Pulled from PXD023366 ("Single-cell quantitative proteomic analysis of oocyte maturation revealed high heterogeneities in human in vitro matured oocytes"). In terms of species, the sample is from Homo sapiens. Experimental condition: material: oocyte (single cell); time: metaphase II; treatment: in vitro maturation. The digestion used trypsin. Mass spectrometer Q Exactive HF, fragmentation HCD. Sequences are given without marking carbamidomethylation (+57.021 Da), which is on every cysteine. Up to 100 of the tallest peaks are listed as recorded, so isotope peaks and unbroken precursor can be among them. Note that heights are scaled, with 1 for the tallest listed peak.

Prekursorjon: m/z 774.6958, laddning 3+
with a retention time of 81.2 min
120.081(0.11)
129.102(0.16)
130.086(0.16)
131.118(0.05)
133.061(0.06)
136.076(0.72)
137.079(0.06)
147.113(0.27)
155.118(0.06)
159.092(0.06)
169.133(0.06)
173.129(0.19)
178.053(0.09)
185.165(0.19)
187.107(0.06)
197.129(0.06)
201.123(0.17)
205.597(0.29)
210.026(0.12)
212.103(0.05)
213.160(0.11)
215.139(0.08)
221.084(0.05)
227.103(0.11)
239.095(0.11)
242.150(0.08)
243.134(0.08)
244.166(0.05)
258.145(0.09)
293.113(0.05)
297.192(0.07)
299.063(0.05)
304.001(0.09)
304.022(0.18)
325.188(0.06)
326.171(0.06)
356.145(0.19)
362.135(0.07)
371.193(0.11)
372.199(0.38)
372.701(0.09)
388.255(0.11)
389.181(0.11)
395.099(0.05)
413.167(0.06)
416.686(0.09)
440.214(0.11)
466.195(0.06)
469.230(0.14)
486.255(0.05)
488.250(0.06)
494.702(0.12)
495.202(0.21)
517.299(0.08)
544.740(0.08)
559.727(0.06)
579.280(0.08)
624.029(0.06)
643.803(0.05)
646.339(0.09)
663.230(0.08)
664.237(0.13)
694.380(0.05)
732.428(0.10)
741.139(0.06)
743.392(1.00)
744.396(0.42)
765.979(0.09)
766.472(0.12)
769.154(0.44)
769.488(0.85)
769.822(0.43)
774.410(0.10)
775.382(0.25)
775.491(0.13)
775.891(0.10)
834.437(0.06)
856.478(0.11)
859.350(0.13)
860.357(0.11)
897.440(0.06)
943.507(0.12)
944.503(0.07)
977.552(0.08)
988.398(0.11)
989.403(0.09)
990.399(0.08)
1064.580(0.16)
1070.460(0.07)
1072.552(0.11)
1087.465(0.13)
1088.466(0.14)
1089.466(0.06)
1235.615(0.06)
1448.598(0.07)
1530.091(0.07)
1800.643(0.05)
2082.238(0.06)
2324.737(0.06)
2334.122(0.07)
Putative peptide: LGPGGLDPVEVYESLPEELQK + an iron(III) ion in place of three protons (+52.911 Da) (site open) - fairly confident
Protein match: Hsp90 co-chaperone Cdc37 (CDC37, Q16543) | Location: 287-307 | Species: Homo sapiens
Interpreted peaks: y1-H2O 129.102; y1-NH3 130.086; imm Y 136.076; imm Y iso1 137.079; y1 147.113; int(GPG) 212.103; y2-NH3 258.145; a4 297.192; b4 325.188; int(PVE) 326.171; int(PEE) 356.145; int(ELQ) 371.193; y6^2 372.199; y6^2 iso1 372.701; y3 388.255; int(LPEE) 469.230; y4 517.299; y5 646.339; b7 663.230; y6 743.392; y6 iso1 744.396; y7 856.478; b9 859.350; b9 iso1 860.357; y8 943.507; y8 iso1 944.503; b10 988.398; b10 iso1 989.403; b10 iso2 990.399; y9 1072.552; b11 1087.465; b11 iso1 1088.466; b11 iso2 1089.466; y10 1235.615; b14-H2O 1448.598